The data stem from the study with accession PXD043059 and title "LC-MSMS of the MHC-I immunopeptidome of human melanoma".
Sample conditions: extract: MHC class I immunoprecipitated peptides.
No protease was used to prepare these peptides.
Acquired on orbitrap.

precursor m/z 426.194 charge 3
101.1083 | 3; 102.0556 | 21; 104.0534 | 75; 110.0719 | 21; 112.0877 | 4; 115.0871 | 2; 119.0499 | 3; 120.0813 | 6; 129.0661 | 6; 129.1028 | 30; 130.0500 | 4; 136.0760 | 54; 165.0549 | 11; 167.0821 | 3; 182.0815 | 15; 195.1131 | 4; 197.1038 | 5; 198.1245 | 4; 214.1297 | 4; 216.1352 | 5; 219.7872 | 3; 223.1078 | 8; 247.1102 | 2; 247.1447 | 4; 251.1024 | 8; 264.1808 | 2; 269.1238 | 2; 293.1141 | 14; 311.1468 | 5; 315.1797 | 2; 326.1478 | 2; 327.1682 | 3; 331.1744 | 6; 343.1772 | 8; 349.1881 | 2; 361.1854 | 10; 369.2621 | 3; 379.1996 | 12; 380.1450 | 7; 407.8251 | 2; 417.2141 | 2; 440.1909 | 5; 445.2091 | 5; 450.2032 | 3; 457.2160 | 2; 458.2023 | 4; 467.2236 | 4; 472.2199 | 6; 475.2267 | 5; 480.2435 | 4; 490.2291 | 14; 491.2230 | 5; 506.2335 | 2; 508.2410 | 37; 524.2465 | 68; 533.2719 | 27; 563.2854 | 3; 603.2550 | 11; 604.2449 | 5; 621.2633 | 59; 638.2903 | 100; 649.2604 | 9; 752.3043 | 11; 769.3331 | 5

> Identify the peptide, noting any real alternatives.
KSYEMNGREY
Estimated probability: 99%

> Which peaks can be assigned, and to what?
182.0815 y1+ +Y | 467.2236 y3+ +RE | 524.2465 y4+ +G | 638.2903 y5+ +N | 769.3331 y6+ +M | 216.1352 b2+ +KS | 379.1996 b3+ +Y | 508.2410 b4+ +E | 293.1141 y2-H2O+ | 450.2032 y3-NH3+ | 506.2335 y4-H2O+ | 752.3043 y6-NH3+ | 198.1245 b2-H2O+ | 361.1854 b3-H2O+ | 490.2291 b4-H2O+ | 621.2633 b5-H2O+ | 101.1083 a1+ | 480.2435 a4+ | 214.1297 int(GR) | 223.1078 int(SY-CO) | 251.1024 int(SY) | 380.1450 int(SYE) | 457.2160 int(NGRE) | 102.0556 imm(E) | 104.0534 imm(M) | 112.0877 imm(R-NH3) | 136.0760 imm(Y)

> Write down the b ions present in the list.
b2, b3 and b4.